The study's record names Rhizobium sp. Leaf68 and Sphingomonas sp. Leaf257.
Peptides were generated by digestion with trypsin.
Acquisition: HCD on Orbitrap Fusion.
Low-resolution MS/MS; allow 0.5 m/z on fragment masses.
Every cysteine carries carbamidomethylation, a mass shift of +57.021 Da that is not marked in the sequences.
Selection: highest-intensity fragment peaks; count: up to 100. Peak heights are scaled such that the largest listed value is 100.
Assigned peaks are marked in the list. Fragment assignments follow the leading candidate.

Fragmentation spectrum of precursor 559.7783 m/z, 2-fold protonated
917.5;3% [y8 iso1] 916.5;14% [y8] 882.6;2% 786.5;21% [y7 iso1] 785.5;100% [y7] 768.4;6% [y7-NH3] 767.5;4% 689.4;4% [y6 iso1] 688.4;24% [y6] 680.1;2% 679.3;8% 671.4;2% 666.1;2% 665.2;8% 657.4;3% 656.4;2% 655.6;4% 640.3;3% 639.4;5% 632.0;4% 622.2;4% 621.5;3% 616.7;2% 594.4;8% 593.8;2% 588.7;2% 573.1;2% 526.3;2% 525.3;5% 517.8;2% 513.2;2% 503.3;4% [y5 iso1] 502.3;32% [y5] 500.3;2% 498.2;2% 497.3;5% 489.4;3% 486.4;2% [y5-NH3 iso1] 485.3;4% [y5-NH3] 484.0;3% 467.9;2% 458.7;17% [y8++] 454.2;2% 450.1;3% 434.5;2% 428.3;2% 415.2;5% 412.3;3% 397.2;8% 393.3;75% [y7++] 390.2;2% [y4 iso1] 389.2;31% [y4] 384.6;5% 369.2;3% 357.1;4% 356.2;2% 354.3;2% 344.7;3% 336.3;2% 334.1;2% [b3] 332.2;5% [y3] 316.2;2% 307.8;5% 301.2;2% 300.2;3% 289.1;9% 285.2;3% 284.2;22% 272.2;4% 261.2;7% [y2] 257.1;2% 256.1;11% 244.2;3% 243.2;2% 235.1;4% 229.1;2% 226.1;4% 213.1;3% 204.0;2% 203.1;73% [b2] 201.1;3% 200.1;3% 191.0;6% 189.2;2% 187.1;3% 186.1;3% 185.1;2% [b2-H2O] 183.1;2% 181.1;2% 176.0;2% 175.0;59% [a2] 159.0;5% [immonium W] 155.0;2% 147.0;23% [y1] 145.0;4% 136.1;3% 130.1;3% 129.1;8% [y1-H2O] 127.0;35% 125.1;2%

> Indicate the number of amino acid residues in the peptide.
The peptide is 10 residues long.

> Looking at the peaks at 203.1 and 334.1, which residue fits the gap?
The gap comes to 131.0. The residue that fits is methionine (M), residue mass 131.0.

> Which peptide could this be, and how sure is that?
AMMPWIGANK (99%)

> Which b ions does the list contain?
b2 and b3.